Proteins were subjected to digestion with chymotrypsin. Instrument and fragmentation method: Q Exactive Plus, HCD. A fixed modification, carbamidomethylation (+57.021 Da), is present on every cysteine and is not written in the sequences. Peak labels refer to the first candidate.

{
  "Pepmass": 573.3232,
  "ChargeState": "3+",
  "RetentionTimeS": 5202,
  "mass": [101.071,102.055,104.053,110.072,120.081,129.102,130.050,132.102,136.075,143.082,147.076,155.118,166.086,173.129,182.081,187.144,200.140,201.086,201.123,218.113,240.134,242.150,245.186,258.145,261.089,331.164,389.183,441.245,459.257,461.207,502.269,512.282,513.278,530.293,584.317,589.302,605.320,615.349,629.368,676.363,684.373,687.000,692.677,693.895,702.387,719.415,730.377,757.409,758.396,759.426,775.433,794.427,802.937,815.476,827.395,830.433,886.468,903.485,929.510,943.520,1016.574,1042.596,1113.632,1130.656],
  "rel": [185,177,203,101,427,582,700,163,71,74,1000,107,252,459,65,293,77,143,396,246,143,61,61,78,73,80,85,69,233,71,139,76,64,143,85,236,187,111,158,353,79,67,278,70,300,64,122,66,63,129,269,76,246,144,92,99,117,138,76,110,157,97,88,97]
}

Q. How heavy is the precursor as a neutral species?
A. It is 1716.948 Da, since (m/z − 1.00728) × 3 gives that value.

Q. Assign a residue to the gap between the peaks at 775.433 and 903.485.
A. A residue mass of 128.059, that of glutamine (Q), matches the observed gap of 128.052.

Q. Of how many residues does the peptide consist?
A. 16 residues in total.

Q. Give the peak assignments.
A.
147.076	y1
218.113	y2
605.320	y6
676.363	y7
775.433	y8
903.485	y9
1016.574	y10
693.895	y13++
759.426	y14++
802.937	y15++
201.123	b2
461.207	b4
589.302	b5
702.387	b6
815.476	b7
943.520	b8
1042.596	b9
1113.632	b10
130.050	y1-NH3
201.086	y2-NH3
758.396	y8-NH3
886.468	y9-NH3
794.427	y15-NH3++
684.373	b6-H2O
173.129	a2
143.082	internal AA
200.140	internal AK
240.134	internal EK-H2O
242.150	internal IQ
258.145	internal EK
261.089	internal ME
331.164	internal TSAA
389.183	internal MEK
502.269	internal MEKI
101.071	immonium Q
102.055	immonium E
104.053	immonium M

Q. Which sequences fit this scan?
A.
- LSMEKIIQVAKTSAAQ: 99%

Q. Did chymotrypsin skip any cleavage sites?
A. The peptide has 1, after L1.